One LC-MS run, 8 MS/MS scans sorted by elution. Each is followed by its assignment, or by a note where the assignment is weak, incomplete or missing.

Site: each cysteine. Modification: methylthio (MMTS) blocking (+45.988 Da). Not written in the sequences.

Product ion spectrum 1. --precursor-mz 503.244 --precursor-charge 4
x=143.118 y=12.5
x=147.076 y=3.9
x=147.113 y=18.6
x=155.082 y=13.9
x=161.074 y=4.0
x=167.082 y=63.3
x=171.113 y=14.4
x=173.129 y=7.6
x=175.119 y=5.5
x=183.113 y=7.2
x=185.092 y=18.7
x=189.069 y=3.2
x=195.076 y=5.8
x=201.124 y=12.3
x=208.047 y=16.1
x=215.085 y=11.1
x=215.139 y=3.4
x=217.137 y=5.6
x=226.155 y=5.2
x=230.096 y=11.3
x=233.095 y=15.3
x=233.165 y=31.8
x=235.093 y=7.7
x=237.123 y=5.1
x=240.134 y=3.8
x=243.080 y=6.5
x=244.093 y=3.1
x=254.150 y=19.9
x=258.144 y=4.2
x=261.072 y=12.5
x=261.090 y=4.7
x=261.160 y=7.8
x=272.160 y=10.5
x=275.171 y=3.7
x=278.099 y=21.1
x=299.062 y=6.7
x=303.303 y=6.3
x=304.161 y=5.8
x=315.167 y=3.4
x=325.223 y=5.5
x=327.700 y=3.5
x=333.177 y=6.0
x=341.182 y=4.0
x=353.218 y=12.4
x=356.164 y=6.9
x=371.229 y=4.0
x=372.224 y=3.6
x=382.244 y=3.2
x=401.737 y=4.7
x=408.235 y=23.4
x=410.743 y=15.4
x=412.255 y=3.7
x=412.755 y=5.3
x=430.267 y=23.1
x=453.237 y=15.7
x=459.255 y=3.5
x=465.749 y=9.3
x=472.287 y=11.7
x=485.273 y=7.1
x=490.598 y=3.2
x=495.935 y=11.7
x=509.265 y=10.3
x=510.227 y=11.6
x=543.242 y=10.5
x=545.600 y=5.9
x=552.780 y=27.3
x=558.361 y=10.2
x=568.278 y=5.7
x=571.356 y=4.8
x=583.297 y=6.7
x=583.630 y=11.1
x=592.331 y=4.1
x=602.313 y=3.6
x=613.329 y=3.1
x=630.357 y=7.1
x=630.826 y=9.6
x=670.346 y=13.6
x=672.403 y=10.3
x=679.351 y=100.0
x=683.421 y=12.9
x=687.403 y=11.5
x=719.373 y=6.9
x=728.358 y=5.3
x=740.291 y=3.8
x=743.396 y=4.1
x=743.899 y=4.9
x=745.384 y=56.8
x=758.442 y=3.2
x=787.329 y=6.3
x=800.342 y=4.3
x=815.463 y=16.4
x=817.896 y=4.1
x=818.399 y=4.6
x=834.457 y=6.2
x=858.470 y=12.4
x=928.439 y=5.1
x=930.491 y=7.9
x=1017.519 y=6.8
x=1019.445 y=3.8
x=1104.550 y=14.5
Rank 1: EMLCKPGVSSDGAEKPSVK with an M+2 precursor (high)
Monoisotopic mass: 2006.9475 Da; Explained intensity: 43%; Cleavages seen: 15 of 18; Taxon: Mus musculus; Precursor neutral mass: 2008.947 Da (M+2 peak); Residues whose order the peaks leave open: E1-M2, P16-V18
Interpreted peaks:
- y1 +K, 147.113
- y4 +PSV, 430.267
- y5 +K, 558.361
- y6 +E, 687.403
- y7 +A, 758.442
- y8 +G, 815.463
- y8++, 408.235
- y9 +D, 930.491
- y9++, 465.749
- y10 +S, 1017.519
- y10++, 509.265
- y11 +S, 1104.550
- y11++, 552.780
- y12++ +V, 602.313
- y13++ +G, 630.826
- y14++ +P, 679.351
- y14+++, 453.237
- y15++ +K, 743.396
- y15+++, 495.935
- y16++ +C, 817.896
- y16+++, 545.600
- y17+++ +L, 583.297
- b2 +EM, 261.090
- y4-H2O, 412.255
- y14-H2O++, 670.346
- b2-H2O, 243.080
- b3-H2O, 356.164
- b7-H2O, 787.329
- a2, 233.095
- int(DGA), 244.093
- int(PGV), 254.150
- int(PGVS), 341.182
- int(KPGV), 382.244
- int(PGVSSD), 543.242
- y17+++ isotope, 583.630
- y15++ isotope, 743.899
- y16++ isotope, 818.399

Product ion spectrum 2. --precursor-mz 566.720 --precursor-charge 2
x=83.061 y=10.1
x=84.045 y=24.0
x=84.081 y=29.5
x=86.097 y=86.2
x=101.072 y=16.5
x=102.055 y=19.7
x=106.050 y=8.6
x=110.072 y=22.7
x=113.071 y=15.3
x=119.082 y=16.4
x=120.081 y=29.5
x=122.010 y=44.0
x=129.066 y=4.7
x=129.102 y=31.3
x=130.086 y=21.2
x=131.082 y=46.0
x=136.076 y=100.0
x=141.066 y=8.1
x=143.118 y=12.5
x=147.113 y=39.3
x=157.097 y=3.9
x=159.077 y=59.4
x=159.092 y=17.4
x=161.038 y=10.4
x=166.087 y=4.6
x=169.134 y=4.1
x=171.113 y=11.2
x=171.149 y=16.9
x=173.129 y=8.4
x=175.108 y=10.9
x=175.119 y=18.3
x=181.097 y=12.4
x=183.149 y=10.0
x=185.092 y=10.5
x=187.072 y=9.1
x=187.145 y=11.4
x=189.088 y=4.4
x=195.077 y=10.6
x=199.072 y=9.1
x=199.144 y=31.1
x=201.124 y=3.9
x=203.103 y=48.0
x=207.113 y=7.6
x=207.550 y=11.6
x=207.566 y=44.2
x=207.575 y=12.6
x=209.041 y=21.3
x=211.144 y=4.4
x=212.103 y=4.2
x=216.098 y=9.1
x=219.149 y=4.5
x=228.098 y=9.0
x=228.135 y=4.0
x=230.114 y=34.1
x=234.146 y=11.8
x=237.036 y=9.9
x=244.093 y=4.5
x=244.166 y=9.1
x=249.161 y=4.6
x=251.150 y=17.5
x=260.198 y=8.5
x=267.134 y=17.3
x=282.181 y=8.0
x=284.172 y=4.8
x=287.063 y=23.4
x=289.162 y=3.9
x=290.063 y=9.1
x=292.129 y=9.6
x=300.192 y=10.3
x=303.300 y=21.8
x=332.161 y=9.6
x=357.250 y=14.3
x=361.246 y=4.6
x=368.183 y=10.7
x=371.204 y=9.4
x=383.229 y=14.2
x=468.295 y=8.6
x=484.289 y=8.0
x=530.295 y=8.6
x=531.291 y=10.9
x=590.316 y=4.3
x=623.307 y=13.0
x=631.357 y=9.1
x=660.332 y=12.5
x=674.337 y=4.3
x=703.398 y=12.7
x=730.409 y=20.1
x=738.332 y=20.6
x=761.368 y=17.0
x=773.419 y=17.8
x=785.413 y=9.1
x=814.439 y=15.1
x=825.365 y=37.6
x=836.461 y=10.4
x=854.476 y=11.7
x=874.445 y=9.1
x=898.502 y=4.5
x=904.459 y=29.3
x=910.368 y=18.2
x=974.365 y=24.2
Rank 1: ASCSDDM[Oxidation]TLK (high)
Monoisotopic mass: 1131.4246 Da; Explained intensity: 29%; Cleavages seen: 7 of 9; Precursor neutral mass: 1131.425 Da; Termini: one end was not made by the enzyme; Residues whose order the peaks leave open: A1-S2, D6-M7
Interpreted peaks:
- y1 +K, 147.113
- y2 +L, 260.198
- y3 +T, 361.246
- y5 +DM[Oxidation], 623.307
- y6 +D, 738.332
- y7 +S, 825.365
- y8 +C, 974.365
- b2 +AS, 159.077
- y1-H2O, 129.102
- y1-NH3, 130.086
- y6-CH4SO, 674.337
- y7-CH4SO, 761.368
- y8-CH4SO, 910.368
- b2-H2O, 141.066
- b3-H2O, 290.063
- a2, 131.082
- Imm-K-NH3, 84.081
- Imm-L/I, 86.097

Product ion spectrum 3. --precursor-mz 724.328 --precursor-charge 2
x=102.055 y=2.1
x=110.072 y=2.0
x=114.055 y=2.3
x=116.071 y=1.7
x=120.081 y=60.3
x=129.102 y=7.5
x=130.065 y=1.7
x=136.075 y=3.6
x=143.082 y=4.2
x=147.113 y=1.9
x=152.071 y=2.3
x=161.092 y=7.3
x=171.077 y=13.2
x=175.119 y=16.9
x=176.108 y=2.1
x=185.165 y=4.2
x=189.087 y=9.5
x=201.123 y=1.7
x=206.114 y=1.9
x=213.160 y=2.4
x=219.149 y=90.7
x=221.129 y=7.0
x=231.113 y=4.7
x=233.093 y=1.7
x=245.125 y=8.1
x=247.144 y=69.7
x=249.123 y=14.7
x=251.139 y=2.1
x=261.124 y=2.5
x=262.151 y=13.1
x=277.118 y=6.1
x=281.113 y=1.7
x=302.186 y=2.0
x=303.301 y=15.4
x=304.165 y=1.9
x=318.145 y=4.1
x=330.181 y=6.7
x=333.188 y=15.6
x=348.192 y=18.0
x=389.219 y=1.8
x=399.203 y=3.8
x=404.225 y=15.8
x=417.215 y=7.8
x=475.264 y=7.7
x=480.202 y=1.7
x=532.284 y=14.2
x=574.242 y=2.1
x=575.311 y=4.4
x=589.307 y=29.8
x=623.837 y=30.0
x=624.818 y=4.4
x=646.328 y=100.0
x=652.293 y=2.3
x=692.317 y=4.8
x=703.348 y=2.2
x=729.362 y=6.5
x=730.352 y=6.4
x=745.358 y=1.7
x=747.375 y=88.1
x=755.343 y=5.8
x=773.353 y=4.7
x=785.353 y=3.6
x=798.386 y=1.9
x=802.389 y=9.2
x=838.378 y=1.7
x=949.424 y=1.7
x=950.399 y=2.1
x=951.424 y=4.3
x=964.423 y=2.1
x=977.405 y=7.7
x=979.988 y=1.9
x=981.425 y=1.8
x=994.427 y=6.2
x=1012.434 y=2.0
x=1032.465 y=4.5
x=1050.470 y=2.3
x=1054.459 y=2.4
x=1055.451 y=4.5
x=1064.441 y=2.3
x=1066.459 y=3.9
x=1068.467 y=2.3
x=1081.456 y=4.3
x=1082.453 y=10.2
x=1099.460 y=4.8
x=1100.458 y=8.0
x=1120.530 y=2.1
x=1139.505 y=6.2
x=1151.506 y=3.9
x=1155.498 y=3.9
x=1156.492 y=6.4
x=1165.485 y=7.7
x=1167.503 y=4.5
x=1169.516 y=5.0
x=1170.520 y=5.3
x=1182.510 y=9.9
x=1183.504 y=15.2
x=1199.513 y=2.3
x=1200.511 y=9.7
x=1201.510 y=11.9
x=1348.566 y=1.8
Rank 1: VFTS[Phospho]WTGGGAAASR (fairly high)
Monoisotopic mass: 1446.6293 Da; Explained intensity: 65%; Cleavages seen: 12 of 13; Taxon: Achromobacter lyticus; Precursor neutral mass: 1446.641 Da; Residues whose order the peaks leave open: S4-W5
Interpreted peaks:
- y1 +R, 175.119
- y2 +S, 262.151
- y3 +A, 333.188
- y4 +A, 404.225
- y5 +A, 475.264
- y6 +G, 532.284
- y7 +G, 589.307
- y8 +G, 646.328
- y9 +T, 747.375
- y11 +S[Phospho]W, 1100.458
- y12 +T, 1201.510
- y13 +F, 1348.566
- b2 +VF, 247.144
- b3 +T, 348.192
- y2-NH3, 245.125
- y9-H2O, 729.362
- y9-NH3, 730.352
- b3-H2O, 330.181
- b4-H3PO4, 417.215
- a2, 219.149
- int(AA), 143.082
- int(FT-CO), 221.129
- int(FT-H2O), 231.113
- int(FT), 249.123
- Imm-F, 120.081

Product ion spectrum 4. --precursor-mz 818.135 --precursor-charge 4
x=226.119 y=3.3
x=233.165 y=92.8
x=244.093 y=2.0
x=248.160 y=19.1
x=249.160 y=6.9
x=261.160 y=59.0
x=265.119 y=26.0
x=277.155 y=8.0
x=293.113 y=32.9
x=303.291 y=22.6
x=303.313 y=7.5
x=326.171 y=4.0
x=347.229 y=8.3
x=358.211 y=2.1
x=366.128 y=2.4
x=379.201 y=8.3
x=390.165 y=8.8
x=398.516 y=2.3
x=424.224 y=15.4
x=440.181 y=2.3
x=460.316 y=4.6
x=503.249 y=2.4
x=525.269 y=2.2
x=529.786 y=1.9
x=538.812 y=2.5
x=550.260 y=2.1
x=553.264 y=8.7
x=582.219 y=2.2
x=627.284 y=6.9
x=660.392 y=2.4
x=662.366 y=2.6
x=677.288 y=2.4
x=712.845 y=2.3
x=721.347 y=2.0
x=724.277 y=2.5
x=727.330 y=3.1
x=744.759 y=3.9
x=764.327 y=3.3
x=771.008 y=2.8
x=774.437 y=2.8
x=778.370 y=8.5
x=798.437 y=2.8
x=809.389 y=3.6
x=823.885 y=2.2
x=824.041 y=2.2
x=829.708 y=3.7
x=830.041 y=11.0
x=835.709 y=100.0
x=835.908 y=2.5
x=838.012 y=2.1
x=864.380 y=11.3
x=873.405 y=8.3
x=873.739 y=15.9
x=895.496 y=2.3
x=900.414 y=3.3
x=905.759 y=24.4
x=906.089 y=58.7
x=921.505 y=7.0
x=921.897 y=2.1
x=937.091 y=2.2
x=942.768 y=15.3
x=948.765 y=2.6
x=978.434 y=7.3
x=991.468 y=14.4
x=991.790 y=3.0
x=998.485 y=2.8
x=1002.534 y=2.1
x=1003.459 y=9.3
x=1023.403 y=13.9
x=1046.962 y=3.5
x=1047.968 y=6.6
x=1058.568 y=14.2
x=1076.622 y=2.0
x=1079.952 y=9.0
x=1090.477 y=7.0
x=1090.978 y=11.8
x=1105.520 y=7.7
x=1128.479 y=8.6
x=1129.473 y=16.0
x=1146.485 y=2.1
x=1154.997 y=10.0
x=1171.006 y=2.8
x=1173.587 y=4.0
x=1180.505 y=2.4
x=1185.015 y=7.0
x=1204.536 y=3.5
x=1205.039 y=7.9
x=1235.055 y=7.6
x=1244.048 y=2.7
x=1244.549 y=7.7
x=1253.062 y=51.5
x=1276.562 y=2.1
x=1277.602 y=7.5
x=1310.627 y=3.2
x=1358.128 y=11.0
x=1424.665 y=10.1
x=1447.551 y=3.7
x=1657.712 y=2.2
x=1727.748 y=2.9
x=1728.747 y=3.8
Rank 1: FLYEPLPVESHLDHCMHDHFNAEIVTK with an M+2 precursor (high)
Monoisotopic mass: 3266.4987 Da; Explained intensity: 72%; Cleavages seen: 21 of 26; Taxon: Mus musculus; Precursor neutral mass: 3268.511 Da (M+2 peak); Residues whose order the peaks leave open: F1-L2, H14-C15, M16-H17, A22-E23, T26-K27
Interpreted peaks:
- y2 +TK, 248.160
- y3 +V, 347.229
- y4 +I, 460.316
- y6 +AE, 660.392
- y7 +N, 774.437
- y8 +F, 921.505
- y9 +H, 1058.568
- y9++, 529.786
- y10 +D, 1173.587
- y12++ +MH, 721.347
- y14 +HC, 1727.748
- y14++, 864.380
- y15++ +D, 921.897
- y16++ +L, 978.434
- y17++ +H, 1046.962
- y18++ +S, 1090.477
- y19++ +E, 1154.997
- y20++ +V, 1204.536
- y21++ +P, 1253.062
- y21+++, 835.709
- y22+++ +L, 873.405
- y23++ +P, 1358.128
- y23+++, 905.759
- y24+++ +E, 948.765
- b2 +FL, 261.160
- b3 +Y, 424.224
- b4 +E, 553.264
- b17++, 1047.968
- y12-NH3, 1424.665
- y19-NH3++, 1146.485
- y21-H2O++, 1244.048
- y21-NH3++, 1244.549
- a2, 233.165
- a4, 525.269
- int(LY-CO), 249.160
- int(YE-CO), 265.119
- int(LY), 277.155
- int(YE), 293.113
- int(PVE), 326.171
- int(YEP), 390.165
- int(LYEP), 503.249
- int(PVESH), 550.260
- y22+++ isotope, 873.739
- y23+++ isotope, 906.089
- y18++ isotope, 1090.978
- y20++ isotope, 1205.039
- y14 isotope, 1728.747

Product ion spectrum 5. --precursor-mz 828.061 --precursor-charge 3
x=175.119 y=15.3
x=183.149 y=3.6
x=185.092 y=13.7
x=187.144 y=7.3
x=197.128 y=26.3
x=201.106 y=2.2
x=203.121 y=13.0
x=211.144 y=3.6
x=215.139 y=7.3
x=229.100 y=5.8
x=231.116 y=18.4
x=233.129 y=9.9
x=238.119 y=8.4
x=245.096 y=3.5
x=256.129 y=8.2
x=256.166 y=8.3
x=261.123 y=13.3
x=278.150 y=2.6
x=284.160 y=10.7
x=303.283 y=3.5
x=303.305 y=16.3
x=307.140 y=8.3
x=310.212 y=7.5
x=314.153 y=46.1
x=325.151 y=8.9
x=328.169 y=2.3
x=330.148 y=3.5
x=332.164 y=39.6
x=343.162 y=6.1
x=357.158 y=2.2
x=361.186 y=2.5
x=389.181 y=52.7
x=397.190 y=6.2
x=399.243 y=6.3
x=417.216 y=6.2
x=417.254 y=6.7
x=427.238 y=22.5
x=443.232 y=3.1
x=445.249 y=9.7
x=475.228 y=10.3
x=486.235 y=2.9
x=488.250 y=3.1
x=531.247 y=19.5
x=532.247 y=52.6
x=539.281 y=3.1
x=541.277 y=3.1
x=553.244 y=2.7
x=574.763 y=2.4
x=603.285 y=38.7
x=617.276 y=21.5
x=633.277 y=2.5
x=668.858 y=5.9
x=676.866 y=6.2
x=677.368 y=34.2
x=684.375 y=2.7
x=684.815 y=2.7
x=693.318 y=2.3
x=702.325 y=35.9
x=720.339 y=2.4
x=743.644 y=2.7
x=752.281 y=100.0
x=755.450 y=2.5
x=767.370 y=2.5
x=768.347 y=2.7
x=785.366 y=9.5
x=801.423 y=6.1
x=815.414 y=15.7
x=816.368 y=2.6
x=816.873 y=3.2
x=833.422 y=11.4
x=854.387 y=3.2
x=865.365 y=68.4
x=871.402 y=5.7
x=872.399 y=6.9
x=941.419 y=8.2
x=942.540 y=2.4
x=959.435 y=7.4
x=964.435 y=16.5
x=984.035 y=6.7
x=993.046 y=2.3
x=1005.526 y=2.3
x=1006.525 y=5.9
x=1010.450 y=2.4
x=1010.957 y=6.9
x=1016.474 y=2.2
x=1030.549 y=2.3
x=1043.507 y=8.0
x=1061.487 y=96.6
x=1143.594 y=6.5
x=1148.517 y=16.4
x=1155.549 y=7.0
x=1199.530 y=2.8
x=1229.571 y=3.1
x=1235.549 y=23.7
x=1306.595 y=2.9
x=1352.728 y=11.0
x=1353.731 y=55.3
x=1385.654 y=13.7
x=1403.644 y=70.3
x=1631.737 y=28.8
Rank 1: VMTIPYQPM[Oxidation]PASSPVICAGGQDR with an M+2 precursor (medium) or VMTIPYQP[Oxidation]MPASSPVICAGGQDR with an M+2 precursor (very low)
Taxon: Mus musculus; Precursor neutral mass: 2481.161 Da (M+2 peak)
Interpreted peaks, assuming the first:
- y1 +R, 175.119
- y4 +GQD, 475.228
- y4++, 238.119
- y5 +G, 532.247
- y6 +A, 603.285
- y7 +C, 752.281
- y8 +I, 865.365
- y9 +V, 964.435
- y10 +P, 1061.487
- y10++, 531.247
- y11 +S, 1148.517
- y11++, 574.763
- y12 +S, 1235.549
- y13 +A, 1306.595
- y14 +P, 1403.644
- y14++, 702.325
- b2 +VM, 231.116
- b3 +T, 332.164
- b4 +I, 445.249
- b7 +PYQ, 833.422
- y14-H2O++, 693.318
- b3-H2O, 314.153
- b4-H2O, 427.238
- b7-H2O, 815.414
- a2, 203.121
- a4, 417.254
- int(IP-CO), 183.149
- int(SP), 185.092
- int(TI-CO), 187.144
- int(PV), 197.128
- int(IP), 211.144
- int(TI), 215.139
- int(PY-CO), 233.129
- int(PM[Oxidation]), 245.096
- int(PAS), 256.129
- int(PY), 261.123
- int(SPV), 284.160
- int(PVI), 310.212
- int(PASS), 343.162
- int(PYQ), 389.181
- int(MTIP), 443.232
- int(PYQP), 486.235
- int(PASSPV), 539.281

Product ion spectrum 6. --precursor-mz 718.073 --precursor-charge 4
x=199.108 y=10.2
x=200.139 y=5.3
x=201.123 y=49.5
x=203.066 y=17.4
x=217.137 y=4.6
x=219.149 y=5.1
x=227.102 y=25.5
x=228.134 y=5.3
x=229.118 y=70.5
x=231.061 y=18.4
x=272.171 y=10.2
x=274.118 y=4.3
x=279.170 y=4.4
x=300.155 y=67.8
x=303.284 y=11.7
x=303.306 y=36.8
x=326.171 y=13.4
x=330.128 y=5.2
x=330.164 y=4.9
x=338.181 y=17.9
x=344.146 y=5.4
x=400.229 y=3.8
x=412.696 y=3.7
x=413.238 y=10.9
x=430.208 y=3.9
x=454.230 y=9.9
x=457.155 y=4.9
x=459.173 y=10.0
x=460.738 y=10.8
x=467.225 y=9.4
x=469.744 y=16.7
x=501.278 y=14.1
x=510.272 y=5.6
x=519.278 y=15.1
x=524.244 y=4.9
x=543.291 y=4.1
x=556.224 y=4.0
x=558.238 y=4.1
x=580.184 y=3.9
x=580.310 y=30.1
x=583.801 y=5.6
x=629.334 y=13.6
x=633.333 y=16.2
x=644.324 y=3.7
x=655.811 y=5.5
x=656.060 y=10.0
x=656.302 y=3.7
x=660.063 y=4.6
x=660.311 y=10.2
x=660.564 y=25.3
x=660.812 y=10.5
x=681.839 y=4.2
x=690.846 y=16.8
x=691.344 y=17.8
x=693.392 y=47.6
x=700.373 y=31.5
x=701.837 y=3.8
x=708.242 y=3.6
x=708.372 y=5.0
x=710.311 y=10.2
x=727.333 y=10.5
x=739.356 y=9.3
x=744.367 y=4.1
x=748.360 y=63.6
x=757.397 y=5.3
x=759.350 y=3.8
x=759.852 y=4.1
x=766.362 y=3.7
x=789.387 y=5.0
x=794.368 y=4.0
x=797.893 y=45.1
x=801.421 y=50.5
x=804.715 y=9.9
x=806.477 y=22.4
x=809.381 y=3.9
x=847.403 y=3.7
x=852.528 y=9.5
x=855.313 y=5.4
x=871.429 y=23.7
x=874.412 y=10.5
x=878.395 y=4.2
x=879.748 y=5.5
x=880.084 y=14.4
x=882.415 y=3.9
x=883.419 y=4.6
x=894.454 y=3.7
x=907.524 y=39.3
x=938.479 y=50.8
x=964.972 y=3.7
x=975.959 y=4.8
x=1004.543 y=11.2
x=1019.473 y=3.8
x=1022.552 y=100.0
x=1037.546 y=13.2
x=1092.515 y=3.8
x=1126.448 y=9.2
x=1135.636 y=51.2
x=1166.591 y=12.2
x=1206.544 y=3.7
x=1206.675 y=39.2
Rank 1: DDPEVQFSWFVDDVEVHTAQTQPR with an aluminium ion in place of three protons (+23.958 Da); the site is not settled (fairly high)
Precursor neutral mass: 2868.263 Da
Interpreted peaks:
- y2 +PR, 272.171
- y3 +Q, 400.229
- y4 +T, 501.278
- y5 +Q, 629.334
- y6 +A, 700.373
- y7 +T, 801.421
- y8 +H, 938.479
- y8++, 469.744
- y9 +V, 1037.546
- y9++, 519.278
- y10 +E, 1166.591
- y10++, 583.801
- y11++ +V, 633.333
- y12++ +D, 690.846
- y13++ +D, 748.360
- y14++ +V, 797.893
- y15++ +F, 871.429
- b2 +DD, 231.061
- b5 +PE[Cation:Al]V, 580.184
- b6 +Q, 708.242
- b7 +F, 855.313
- y8-H2O++, 460.738
- y9-H2O++, 510.272
- y12-H2O++, 681.839
- y13-H2O++, 739.356
- y14-NH3++, 789.387
- a2, 203.066
- int(VDD), 330.128
- int(VHT), 338.181
- int(DVE), 344.146
- int(DDVE), 459.173
- int(EVHT), 467.225
- y12++ isotope, 691.344

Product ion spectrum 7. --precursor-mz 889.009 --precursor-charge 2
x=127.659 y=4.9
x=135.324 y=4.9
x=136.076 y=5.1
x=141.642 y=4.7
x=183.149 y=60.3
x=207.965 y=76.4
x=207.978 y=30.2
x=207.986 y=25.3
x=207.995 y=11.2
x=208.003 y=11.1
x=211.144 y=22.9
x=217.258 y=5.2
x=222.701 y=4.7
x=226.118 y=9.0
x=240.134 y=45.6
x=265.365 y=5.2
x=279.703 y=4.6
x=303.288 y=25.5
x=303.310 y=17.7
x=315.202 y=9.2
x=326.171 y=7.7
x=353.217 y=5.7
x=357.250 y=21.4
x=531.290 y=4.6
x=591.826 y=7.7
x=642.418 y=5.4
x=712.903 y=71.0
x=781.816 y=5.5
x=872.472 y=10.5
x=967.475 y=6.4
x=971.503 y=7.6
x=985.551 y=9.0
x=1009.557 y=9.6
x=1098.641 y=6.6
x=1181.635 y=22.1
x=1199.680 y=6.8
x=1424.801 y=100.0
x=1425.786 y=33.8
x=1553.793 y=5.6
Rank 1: AAPIPGATLLDDLITPAK (fairly high)
Monoisotopic mass: 1776.0033 Da; Explained intensity: 38%; Cleavages seen: 8 of 17; Taxon: Mus musculus; Precursor neutral mass: 1776.003 Da; Termini: one end was not made by the enzyme; Residues whose order the peaks leave open: A1-P3, P5-A7, L13-T15, P16-K18
Interpreted peaks:
- y3 +PAK, 315.202
- y6 +LIT, 642.418
- y8 +DD, 872.472
- y9 +L, 985.551
- y10 +L, 1098.641
- y11 +T, 1199.680
- y14 +PGA, 1424.801
- y14++, 712.903
- b3 +AAP, 240.134
- b4 +I, 353.217
- int(PGA), 226.118

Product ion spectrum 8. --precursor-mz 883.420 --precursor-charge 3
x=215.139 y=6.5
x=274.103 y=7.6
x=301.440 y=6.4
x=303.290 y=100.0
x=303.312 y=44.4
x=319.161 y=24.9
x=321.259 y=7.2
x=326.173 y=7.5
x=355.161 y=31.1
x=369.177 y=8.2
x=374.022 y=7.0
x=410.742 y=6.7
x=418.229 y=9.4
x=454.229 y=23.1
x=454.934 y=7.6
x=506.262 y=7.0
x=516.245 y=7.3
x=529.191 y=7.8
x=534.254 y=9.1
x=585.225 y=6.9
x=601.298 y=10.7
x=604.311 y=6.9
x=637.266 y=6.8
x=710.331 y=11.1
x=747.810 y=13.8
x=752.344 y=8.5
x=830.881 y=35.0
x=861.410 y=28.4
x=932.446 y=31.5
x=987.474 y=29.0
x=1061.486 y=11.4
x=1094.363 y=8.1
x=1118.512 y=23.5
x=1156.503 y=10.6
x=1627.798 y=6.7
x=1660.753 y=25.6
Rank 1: N[Deamidated]GTLFPEQVPSGPGFGEAGAEWVGDK with an M+1 precursor (fairly high)
Monoisotopic mass: 2646.2238 Da; Explained intensity: 56%; Cleavages seen: 11 of 25; Taxon: Mus musculus; Precursor neutral mass: 2647.238 Da (M+1 peak); Residues whose order the peaks leave open: N1-T3, L4-F5, P6-V9, P10-G12, P13-F15, G19-E21, G24-K26
Interpreted peaks:
- y3 +GDK, 319.161
- y4 +V, 418.229
- y5 +W, 604.311
- y8 +GAE, 861.410
- y9 +A, 932.446
- y10 +E, 1061.486
- y11 +G, 1118.512
- y14++ +PGF, 710.331
- y17 +PSG, 1660.753
- y17++, 830.881
- b3 +N[Deamidated]GT, 274.103
- b5 +LF, 534.254
- b9, 987.474
- b4-H2O, 369.177
- b5-H2O, 516.245
- a5, 506.262
- int(TL), 215.139
- int(PEQ), 355.161
- int(PEQV), 454.229

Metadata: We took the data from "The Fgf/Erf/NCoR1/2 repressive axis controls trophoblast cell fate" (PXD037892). Sample species: Mus musculus. Recorded for this sample: strain: TSGFP trophoblast stem cell line; material: trophoblast stem cells; genotype: Tbl1x-3xFlag overexpression; treatment: PD0325901; dose: 3 µM; extract: anti-FLAG co-immunoprecipitation of nuclear extract, on-bead digest; method: Q Exactive HF. Protease: trypsin. Tandem mass spectra were obtained by HCD.